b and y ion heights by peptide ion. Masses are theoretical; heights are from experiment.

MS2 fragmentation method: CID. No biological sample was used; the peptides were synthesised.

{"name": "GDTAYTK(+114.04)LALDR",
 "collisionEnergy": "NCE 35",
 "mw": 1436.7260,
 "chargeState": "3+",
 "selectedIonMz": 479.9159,
 "mz": [851.3893, 690.8595, 633.3461, 632.3144, 609.2515, 587.3511, 582.8222, 574.8010, 547.3036, 518.2589, 508.2038, 474.2671, 465.7720, 426.1983, 415.2481, 403.2299, 345.1405, 294.1792, 290.1459, 274.1034, 237.6372, 175.1190, 173.0557],
 "I": [3, 4, 33, 1, 4, 25, 23, 5, 28, 25, 7, 100, 20, 15, 8, 71, 15, 10, 15, 4, 5, 9, 4],
 "ann": ["b7", "y11++", "y10++", "b11++", "b6", "y5", "y9++", "b10++", "y8++", "b9++", "b5", "y4", "y7++", "b7++", "y6++", "y3", "b4", "y5++", "y2", "b3", "y4++", "y1", "b2"]}

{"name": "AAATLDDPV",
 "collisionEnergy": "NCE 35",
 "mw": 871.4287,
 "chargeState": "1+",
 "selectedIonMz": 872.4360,
 "mz": [801.3989, 755.3570, 730.3618, 659.3246, 658.3043, 558.2770, 543.2773, 445.1929, 428.2504, 330.1660, 315.1663],
 "I": [2, 5, 10, 25, 100, 5, 11, 10, 8, 3, 2],
 "ann": ["y8", "b8", "y7", "y6", "b7", "y5", "b6", "y4", "b5", "y3", "b4"]}

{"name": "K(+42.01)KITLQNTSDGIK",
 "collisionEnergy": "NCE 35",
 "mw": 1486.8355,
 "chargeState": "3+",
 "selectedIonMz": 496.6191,
 "mz": [868.5251, 862.4265, 754.4822, 734.3679, 671.3723, 659.3723, 626.4236, 620.3250, 614.8303, 595.3248, 586.3195, 528.8060, 519.2773, 513.3395, 488.2589, 485.2900, 434.7662, 432.2453, 412.2918, 377.7447, 367.6876, 317.2183, 313.7154, 310.6661, 299.2078, 147.1128],
 "I": [2, 6, 12, 61, 4, 1, 30, 25, 1, 3, 4, 2, 26, 8, 4, 100, 15, 22, 3, 51, 8, 8, 11, 2, 13, 1],
 "ann": ["b7", "y8", "b6", "y7", "b12++", "y12++", "b5", "y6", "b11++", "y11++", "b10++", "b9++", "y5", "b4", "y9++", "b8++", "b7++", "y4", "b3", "b6++", "y7++", "y3", "b5++", "y6++", "b2", "y1"]}

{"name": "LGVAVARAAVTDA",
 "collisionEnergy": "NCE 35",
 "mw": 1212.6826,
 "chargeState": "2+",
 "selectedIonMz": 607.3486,
 "mz": [1100.6058, 1009.6153, 944.5160, 908.5676, 873.4789, 809.4992, 774.4105, 738.4621, 703.3734, 667.4250, 562.8248, 550.8066, 547.2722, 522.2958, 511.3239, 505.3113, 476.2351, 472.7616, 454.7874, 440.2867, 437.2431, 405.1980, 387.7089, 369.7347, 341.2183, 306.1296, 270.1812, 205.0819],
 "I": [1, 11, 8, 81, 7, 60, 18, 8, 8, 7, 100, 6, 8, 5, 6, 23, 6, 2, 14, 9, 1, 27, 5, 3, 5, 22, 4, 6],
 "ann": ["y12", "b11", "y10", "b10", "y9", "b9", "y8", "b8", "y7", "b7", "b12++", "y12++", "y6", "y11++", "b6", "b11++", "y5", "y10++", "b10++", "b5", "y9++", "y4", "y8++", "b8++", "b4", "y3", "b3", "y2"]}

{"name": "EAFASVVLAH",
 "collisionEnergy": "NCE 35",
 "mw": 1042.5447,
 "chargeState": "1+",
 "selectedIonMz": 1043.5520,
 "mz": [914.5094, 888.4825, 843.4723, 817.4454, 704.3614, 696.4039, 625.3668, 605.2930, 538.3348, 506.2245, 439.2664, 419.1925, 348.1554, 340.1979],
 "I": [24, 100, 35, 69, 51, 22, 24, 24, 16, 6, 35, 12, 2, 24],
 "ann": ["y9", "b9", "y8", "b8", "b7", "y7", "y6", "b6", "y5", "b5", "y4", "b4", "b3", "y3"]}